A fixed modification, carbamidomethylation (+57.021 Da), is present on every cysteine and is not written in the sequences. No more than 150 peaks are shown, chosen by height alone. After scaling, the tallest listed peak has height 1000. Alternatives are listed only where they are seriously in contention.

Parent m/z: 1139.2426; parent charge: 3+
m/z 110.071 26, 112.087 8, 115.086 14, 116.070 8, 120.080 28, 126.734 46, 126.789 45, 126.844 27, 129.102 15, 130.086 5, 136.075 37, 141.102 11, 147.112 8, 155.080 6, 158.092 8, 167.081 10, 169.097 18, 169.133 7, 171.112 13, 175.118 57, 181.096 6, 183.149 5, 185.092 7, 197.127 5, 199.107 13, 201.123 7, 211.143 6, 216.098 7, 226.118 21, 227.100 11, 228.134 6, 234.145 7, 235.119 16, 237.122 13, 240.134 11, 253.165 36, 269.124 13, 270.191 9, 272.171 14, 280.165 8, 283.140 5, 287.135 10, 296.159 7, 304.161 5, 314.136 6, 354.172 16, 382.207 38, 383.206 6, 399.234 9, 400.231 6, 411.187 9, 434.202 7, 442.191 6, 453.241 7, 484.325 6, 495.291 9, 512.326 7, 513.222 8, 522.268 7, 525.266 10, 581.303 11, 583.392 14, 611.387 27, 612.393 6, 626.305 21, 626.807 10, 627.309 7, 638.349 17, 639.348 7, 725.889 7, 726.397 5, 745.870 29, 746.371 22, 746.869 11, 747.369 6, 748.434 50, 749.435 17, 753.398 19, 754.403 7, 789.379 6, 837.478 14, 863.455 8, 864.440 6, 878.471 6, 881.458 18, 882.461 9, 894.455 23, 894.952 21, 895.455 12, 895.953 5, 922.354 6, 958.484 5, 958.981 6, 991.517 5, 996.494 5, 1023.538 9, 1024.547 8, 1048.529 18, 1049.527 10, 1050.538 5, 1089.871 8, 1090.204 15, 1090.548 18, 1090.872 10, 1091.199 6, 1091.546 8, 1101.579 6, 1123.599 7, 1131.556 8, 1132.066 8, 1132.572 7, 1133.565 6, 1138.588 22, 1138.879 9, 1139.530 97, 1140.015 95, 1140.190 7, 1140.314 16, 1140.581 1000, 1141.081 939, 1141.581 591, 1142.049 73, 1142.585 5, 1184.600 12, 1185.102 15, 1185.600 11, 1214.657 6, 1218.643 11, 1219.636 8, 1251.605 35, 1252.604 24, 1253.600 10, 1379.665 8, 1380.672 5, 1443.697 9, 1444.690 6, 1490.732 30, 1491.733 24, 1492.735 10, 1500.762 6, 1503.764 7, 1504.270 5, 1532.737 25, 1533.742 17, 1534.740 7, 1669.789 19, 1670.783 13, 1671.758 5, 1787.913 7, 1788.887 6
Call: [Gln->pyro-Glu]-QTPTPPTTQLPQQVQPSLPAAPSADQPQQQPR
ID confidence: probable
Formula: C148H235N43O50 | Monoisotopic mass: 3414.7168 Da | Mass error: -3.2 ppm | Explained intensity: 14% | Bonds covered: 11 of 31 | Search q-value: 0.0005 | From protein: Histone acetyltransferase p300 (EP300, Q09472) | Neutral mass: 3414.706 Da | Stretches of unproven order: Q1-T4, P5-L10, P11-V14, P16-L18, P19-A21, P22-D25, P27-Q29
Marked peaks: y1 175.118, y11 1251.605, y14 1490.732, y14²⁺ 745.870, y14 13C 1491.733, y11 13C 1252.604, y17²⁺ 894.455, y14²⁺ 13C 746.371, y17²⁺ 13C 894.952, y11²⁺ 626.305, y6 753.398, b10 1048.529, y7 881.458, internal PPTTQL 638.349, y22²⁺ 13C 1185.102, y2 272.171, y22²⁺ 1184.600, y17²⁺ 13C2 895.455, internal PQQVQ 581.303, internal PAA 240.134, y14²⁺ 13C2 746.869, y22²⁺ 13C2 1185.600, internal PPTTQ 525.266, y11²⁺ 13C 626.807, b10 13C 1049.527, y14 13C2 1492.735, y11 13C2 1253.600, b4 411.187, y7 13C 882.461, y1-NH3 158.092, imm. R-NH3 112.087, y6 13C 754.403, internal PPTTQL 13C 639.348, y17 1787.913, internal PQQV 453.241, internal PTP 296.159, y11²⁺ 13C2 627.309, a2 185.092, y3 400.231, b14 1500.762, b8-H2O 789.379, y14²⁺ 13C3 747.369, y18²⁺ 13C 958.981, y18²⁺ 958.484, y17²⁺ 13C3 895.953, b10 13C2 1050.538

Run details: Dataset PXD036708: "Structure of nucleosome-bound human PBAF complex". Biological source: Homo sapiens. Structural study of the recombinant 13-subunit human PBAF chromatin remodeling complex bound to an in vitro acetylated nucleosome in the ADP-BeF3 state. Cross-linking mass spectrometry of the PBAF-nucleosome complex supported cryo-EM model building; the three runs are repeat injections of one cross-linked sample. Sample details: strain: Expi293F; material: purified recombinant PBAF complex bound to acetylated nucleosome; treatment: DSS cross-linking with ADP-BeF3. Proteins were subjected to digestion with trypsin. MS instrument: Q Exactive | fragmentation: HCD.